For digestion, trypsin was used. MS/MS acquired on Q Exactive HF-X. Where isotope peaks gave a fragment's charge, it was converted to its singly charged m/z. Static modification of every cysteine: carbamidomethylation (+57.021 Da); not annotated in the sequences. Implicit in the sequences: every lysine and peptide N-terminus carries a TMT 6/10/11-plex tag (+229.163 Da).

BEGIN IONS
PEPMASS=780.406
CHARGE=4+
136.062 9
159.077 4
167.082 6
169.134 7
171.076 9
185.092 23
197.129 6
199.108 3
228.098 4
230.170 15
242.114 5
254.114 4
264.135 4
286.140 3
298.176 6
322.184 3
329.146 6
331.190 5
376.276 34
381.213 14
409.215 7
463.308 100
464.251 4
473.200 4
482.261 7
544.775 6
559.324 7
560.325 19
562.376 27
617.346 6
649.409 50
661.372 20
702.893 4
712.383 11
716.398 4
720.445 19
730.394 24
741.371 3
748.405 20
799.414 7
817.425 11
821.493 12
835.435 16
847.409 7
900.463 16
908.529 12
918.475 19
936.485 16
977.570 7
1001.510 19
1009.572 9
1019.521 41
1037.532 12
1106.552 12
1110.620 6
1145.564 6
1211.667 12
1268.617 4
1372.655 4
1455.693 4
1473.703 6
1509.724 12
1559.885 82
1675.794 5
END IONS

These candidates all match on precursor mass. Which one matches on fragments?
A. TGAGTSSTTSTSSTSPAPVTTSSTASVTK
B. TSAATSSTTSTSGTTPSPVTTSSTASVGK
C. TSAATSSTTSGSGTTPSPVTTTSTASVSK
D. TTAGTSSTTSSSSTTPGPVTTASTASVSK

C, i.e. TSAATSSTTSGSGTTPSPVTTTSTASVSK. How many b and y ions match? 6 for A, 7 for B, 17 for C and 13 for D.

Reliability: high
Interpreted peaks: 376.276 y1, 463.308 y2, 562.376 y3, 649.409 y4, 720.445 y5, 821.493 y6, 908.529 y7, 1009.572 y8, 1110.620 y9, 1211.667 y10, 560.325 b4, 661.372 b5, 748.405 b6, 835.435 b7, 936.485 b8, 1037.532 b9, 1268.617 b12, 730.394 b6-18, 817.425 b7-18, 918.475 b8-18, 1019.521 b9-18, 1106.552 b10-18, 1509.724 b15-18, 159.077 int(SA), 167.082 int(PS-18), 169.134 int(PV-28), 185.092 int(PS), 197.129 int(PV), 199.108 int(TP), 286.140 int(TPS), 298.176 int(PVT), 381.213 int(PSPV), 482.261 int(PSPVT), 230.170 cleaved tag